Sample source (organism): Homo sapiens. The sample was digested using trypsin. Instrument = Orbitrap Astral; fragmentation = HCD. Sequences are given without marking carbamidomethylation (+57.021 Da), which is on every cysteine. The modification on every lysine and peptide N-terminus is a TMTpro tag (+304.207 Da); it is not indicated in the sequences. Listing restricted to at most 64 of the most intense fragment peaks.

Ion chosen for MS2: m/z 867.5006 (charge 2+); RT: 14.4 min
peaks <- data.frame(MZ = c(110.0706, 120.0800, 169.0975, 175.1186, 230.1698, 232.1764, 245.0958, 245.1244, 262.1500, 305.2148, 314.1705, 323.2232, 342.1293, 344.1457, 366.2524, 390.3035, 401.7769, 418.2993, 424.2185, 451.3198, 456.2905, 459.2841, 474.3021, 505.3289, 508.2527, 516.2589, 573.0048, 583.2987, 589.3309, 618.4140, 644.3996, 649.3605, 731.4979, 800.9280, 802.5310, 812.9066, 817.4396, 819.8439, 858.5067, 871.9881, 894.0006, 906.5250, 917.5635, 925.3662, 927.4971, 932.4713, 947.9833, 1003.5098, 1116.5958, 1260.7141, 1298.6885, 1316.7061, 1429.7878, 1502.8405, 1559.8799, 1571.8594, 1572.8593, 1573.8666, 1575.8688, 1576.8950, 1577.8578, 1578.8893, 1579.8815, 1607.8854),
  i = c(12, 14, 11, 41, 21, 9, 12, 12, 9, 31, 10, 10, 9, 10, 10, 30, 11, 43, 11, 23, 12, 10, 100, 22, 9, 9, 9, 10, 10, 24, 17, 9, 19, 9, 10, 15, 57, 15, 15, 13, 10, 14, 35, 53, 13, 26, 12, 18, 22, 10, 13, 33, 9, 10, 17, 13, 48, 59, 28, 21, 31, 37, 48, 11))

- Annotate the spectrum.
  175.1186 y1, 245.1244 y2-NH3, 262.1500 y2, 305.2148 tag ion, 314.1705 internal-VDV, 344.1457 internal-DEV, 390.3035 a1, 418.2993 b1, 456.2905 y4-H2O, 474.3021 y4, 505.3289 b2, 589.3309 y5, 618.4140 b3, 731.4979 b4, 802.5310 b5, 817.4396 y7, 858.5067 p-H2O^2+, 917.5635 b6, 932.4713 y8, 1003.5098 y9, 1116.5958 y10, 1260.7141 b9, 1298.6885 y12-H2O, 1316.7061 y12, 1559.8799 b12

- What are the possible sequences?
  LSLLADEVDVLSR (confidence 0.99)

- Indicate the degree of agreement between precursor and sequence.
  Calc. m/z 867.5021, error -1.7 ppm.

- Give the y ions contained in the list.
  y1, y2, y4, y5, y7, y8, y9, y10 and y12.

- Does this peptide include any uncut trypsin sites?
  No missed cleavages.

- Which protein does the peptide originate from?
  Myotubularin-related protein 10 (MTMR10, Q9NXD2), residues 682 to 694.